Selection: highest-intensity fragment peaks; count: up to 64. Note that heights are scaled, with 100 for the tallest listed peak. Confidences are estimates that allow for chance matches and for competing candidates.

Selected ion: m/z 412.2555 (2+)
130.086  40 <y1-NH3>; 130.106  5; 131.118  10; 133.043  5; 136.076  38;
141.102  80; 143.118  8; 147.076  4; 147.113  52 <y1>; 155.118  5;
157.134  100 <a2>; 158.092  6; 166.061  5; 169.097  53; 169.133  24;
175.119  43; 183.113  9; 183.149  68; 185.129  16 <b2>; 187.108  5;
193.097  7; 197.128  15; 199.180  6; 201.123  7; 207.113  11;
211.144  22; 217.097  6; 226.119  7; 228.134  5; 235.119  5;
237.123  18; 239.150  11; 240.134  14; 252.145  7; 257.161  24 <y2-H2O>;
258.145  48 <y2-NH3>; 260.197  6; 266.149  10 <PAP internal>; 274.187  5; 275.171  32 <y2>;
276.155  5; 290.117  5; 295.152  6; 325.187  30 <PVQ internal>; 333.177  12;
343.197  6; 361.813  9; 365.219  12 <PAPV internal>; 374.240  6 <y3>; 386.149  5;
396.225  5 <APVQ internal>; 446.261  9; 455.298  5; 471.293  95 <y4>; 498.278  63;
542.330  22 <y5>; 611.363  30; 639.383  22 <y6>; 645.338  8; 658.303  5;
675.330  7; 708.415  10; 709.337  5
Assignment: ALPAPVQK
Match probability: 99%
PTMs: none | Precursor error: +0.1 ppm | Bonds covered: 6 of 7 | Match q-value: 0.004 | Termini: one end was not made by the enzyme | Residues the ladder does not order: A1-L2

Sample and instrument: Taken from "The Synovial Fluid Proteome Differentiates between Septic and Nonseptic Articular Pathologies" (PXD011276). Species of origin: Equus caballus. Recorded for this sample: material: synovial fluid; health: osteochondrosis; extract: ProteoMiner low-abundance protein enrichment, on-bead tryptic digest. Enzyme: trypsin. Note that the instrument was Q Exactive.